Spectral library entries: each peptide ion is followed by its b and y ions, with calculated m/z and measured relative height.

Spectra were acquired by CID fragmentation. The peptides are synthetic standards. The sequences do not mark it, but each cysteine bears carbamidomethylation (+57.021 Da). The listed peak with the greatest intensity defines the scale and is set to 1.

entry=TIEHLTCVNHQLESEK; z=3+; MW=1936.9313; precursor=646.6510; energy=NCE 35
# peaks
Mz:215.139 | i:0.15 | ann:b(2)+
Mz:241.124 | i:0.01 | ann:b(4)++
Mz:246.619 | i:0.01 | ann:y(4)++
Mz:276.155 | i:0.04 | ann:y(2)+
Mz:297.666 | i:0.01 | ann:b(5)++
Mz:303.161 | i:0.01 | ann:y(5)++
Mz:344.182 | i:0.06 | ann:b(3)+
Mz:348.190 | i:0.01 | ann:b(6)++
Mz:363.187 | i:0.29 | ann:y(3)+
Mz:367.190 | i:0.01 | ann:y(6)++
Mz:428.205 | i:0.02 | ann:b(7)++
Mz:435.719 | i:0.26 | ann:y(7)++
Mz:481.241 | i:0.20 | ann:b(4)+
Mz:492.230 | i:0.17 | ann:y(4)+
Mz:492.741 | i:0.17 | ann:y(8)++
Mz:534.761 | i:0.02 | ann:b(9)++
Mz:594.325 | i:0.33 | ann:b(5)+
Mz:603.290 | i:0.26 | ann:b(10)++
Mz:605.314 | i:0.34 | ann:y(5)+
Mz:622.290 | i:0.26 | ann:y(10)++
Mz:667.320 | i:0.32 | ann:b(11)++
Mz:672.814 | i:1.00 | ann:y(11)++
Mz:695.372 | i:0.08 | ann:b(6)+
Mz:723.862 | i:0.24 | ann:b(12)++
Mz:733.373 | i:0.35 | ann:y(6)+
Mz:855.403 | i:0.14 | ann:b(7)+
Mz:870.432 | i:0.24 | ann:y(7)+
Mz:918.949 | i:0.04 | ann:y(15)++
Mz:954.471 | i:0.09 | ann:b(8)+
Mz:984.474 | i:0.19 | ann:y(8)+
Mz:1068.514 | i:0.15 | ann:b(9)+
Mz:1083.543 | i:0.05 | ann:y(9)+
Mz:1205.573 | i:0.02 | ann:b(10)+
Mz:1243.574 | i:0.04 | ann:y(10)+
Mz:1333.632 | i:0.01 | ann:b(11)+
Mz:1344.621 | i:0.10 | ann:y(11)+
Mz:1446.716 | i:0.01 | ann:b(12)+
Mz:1457.705 | i:0.02 | ann:y(12)+
//

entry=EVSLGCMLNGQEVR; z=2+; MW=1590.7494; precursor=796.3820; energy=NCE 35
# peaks
Mz:229.118 | i:0.01 | ann:b(2)+
Mz:274.187 | i:0.08 | ann:y(2)+
Mz:316.150 | i:0.05 | ann:b(3)+
Mz:403.230 | i:0.21 | ann:y(3)+
Mz:408.222 | i:0.01 | ann:y(7)++
Mz:429.234 | i:0.04 | ann:b(4)+
Mz:486.256 | i:0.04 | ann:b(5)+
Mz:531.289 | i:0.16 | ann:y(4)+
Mz:553.758 | i:0.06 | ann:y(9)++
Mz:582.268 | i:0.09 | ann:y(10)++
Mz:588.310 | i:0.55 | ann:y(5)+
Mz:638.810 | i:0.29 | ann:y(11)++
Mz:646.286 | i:0.05 | ann:b(6)+
Mz:682.326 | i:1.00 | ann:y(12)++
Mz:702.353 | i:0.80 | ann:y(6)+
Mz:777.327 | i:0.28 | ann:b(7)+
Mz:815.437 | i:0.41 | ann:y(7)+
Mz:890.411 | i:0.16 | ann:b(8)+
Mz:946.477 | i:0.37 | ann:y(8)+
Mz:1004.454 | i:0.15 | ann:b(9)+
Mz:1061.475 | i:0.07 | ann:b(10)+
Mz:1106.508 | i:0.21 | ann:y(9)+
Mz:1163.530 | i:0.57 | ann:y(10)+
Mz:1189.534 | i:0.09 | ann:b(11)+
Mz:1276.614 | i:0.06 | ann:y(11)+
Mz:1318.577 | i:0.06 | ann:b(12)+
Mz:1363.646 | i:0.10 | ann:y(12)+
Mz:1417.645 | i:0.19 | ann:b(13)+
Mz:1462.714 | i:0.03 | ann:y(13)+
//

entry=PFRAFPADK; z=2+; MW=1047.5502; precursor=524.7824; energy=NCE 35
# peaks
Mz:147.113 | i:0.01 | ann:y(1)+
Mz:215.618 | i:0.01 | ann:y(4)++
Mz:245.128 | i:0.06 | ann:b(2)+
Mz:262.140 | i:0.22 | ann:y(2)+
Mz:289.153 | i:0.01 | ann:y(5)++
Mz:310.171 | i:0.02 | ann:b(5)++
Mz:333.177 | i:0.04 | ann:y(3)+
Mz:358.698 | i:0.08 | ann:b(6)++
Mz:394.216 | i:0.08 | ann:b(7)++
Mz:401.230 | i:0.09 | ann:b(3)+
Mz:402.722 | i:0.04 | ann:y(7)++
Mz:430.230 | i:0.45 | ann:y(4)+
Mz:451.730 | i:0.31 | ann:b(8)++
Mz:472.267 | i:0.08 | ann:b(4)+
Mz:476.256 | i:0.06 | ann:y(8)++
Mz:577.298 | i:0.05 | ann:y(5)+
Mz:619.335 | i:0.82 | ann:b(5)+
Mz:648.335 | i:0.08 | ann:y(6)+
Mz:716.388 | i:0.06 | ann:b(6)+
Mz:787.425 | i:0.57 | ann:b(7)+
Mz:804.436 | i:0.06 | ann:y(7)+
Mz:902.452 | i:1.00 | ann:b(8)+
Mz:951.505 | i:0.03 | ann:y(8)+
//

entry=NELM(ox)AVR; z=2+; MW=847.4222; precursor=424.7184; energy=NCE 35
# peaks
Mz:175.119 | i:0.11 | ann:y(1)+
Mz:244.093 | i:0.39 | ann:b(2)+
Mz:246.634 | i:0.01 | ann:y(4)++
Mz:274.187 | i:0.06 | ann:y(2)+
Mz:303.176 | i:0.04 | ann:y(5)++
Mz:345.224 | i:0.18 | ann:y(3)+
Mz:357.177 | i:0.18 | ann:b(3)+
Mz:367.697 | i:0.04 | ann:y(6)++
Mz:492.260 | i:0.42 | ann:y(4)+
Mz:504.212 | i:0.08 | ann:b(4)+
Mz:575.249 | i:0.03 | ann:b(5)+
Mz:605.344 | i:1.00 | ann:y(5)+
Mz:674.318 | i:0.08 | ann:b(6)+
Mz:734.387 | i:0.02 | ann:y(6)+
//

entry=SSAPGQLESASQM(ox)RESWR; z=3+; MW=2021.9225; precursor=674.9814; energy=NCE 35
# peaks
Mz:246.108 | i:0.01 | ann:b(3)+
Mz:343.161 | i:0.01 | ann:b(4)+
Mz:361.198 | i:0.01 | ann:y(2)+
Mz:367.191 | i:0.01 | ann:y(5)++
Mz:400.183 | i:0.01 | ann:b(5)+
Mz:440.708 | i:0.01 | ann:y(6)++
Mz:448.230 | i:0.01 | ann:y(3)+
Mz:504.738 | i:0.01 | ann:y(7)++
Mz:528.241 | i:0.01 | ann:b(6)+
Mz:548.254 | i:0.01 | ann:y(8)++
Mz:577.273 | i:0.01 | ann:y(4)+
Mz:583.772 | i:0.01 | ann:y(9)++
Mz:627.288 | i:0.03 | ann:y(10)++
Mz:641.325 | i:0.01 | ann:b(7)+
Mz:691.810 | i:0.05 | ann:y(11)++
Mz:723.836 | i:0.01 | ann:b(14)++
Mz:733.374 | i:0.01 | ann:y(5)+
Mz:748.352 | i:0.07 | ann:y(12)++
Mz:770.368 | i:0.01 | ann:b(8)+
Mz:812.381 | i:0.03 | ann:y(13)++
Mz:831.873 | i:0.01 | ann:b(16)++
Mz:840.892 | i:0.07 | ann:y(14)++
Mz:857.400 | i:0.01 | ann:b(9)+
Mz:889.418 | i:1.00 | ann:y(15)++
Mz:924.913 | i:0.18 | ann:b(17)++
Mz:924.937 | i:0.18 | ann:y(16)++
Mz:928.437 | i:0.01 | ann:b(10)+
Mz:968.453 | i:0.01 | ann:y(17)++
Mz:1015.469 | i:0.01 | ann:b(11)+
Mz:1095.500 | i:0.01 | ann:y(8)+
Mz:1253.569 | i:0.01 | ann:y(10)+
Mz:1290.563 | i:0.01 | ann:b(13)+
Mz:1382.612 | i:0.01 | ann:y(11)+
//